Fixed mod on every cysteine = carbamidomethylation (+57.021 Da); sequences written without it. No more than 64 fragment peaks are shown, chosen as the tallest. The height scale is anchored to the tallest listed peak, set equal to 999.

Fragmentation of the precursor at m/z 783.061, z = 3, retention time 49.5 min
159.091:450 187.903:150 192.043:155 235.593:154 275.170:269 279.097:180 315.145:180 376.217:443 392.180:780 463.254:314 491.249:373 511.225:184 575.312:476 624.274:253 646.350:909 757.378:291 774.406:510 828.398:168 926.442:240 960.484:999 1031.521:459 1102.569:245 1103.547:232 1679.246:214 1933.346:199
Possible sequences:
- YDLVIAGGGPSGSAAAWQAAQTGAK	90%
PTMs: none
Share of listed intensity explained: 75%
Bond coverage: 10 of 24
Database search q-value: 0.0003
Protein's organism: Mycolicibacterium smegmatis
Neutral mass: 2346.161 Da
Order not shown by the fragments: Y1-D2, I5-A15, A20-Q21, G23-K25
What each peak is: 275.17: y3, 376.22: y4, 575.31: y6, 646.35: y7, 774.41: y8, 960.48: y9, 1031.52: y10, 279.10: b2, 392.18: b3, 491.25: b4, 757.38: y8-NH3, 463.25: a4, 315.15: int. WQ, 159.09: immonium W

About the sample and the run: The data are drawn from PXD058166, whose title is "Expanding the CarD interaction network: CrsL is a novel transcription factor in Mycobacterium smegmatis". Sample source (organism): Mycolicibacterium smegmatis. Experimental condition: material: cells; genotype: ApeB-FLAG; treatment: anhydrotetracycline induction; dose: 10 ng/mL anhydrotetracycline; time: exponential phase (6 h); medium: Middlebrook 7H9 with 0.2% glycerol and 0.05% Tween 80; extract: anti-FLAG immunoprecipitation eluate. Proteolytic enzyme: trypsin. Fragmentation: HCD; instrument: Orbitrap Fusion Lumos.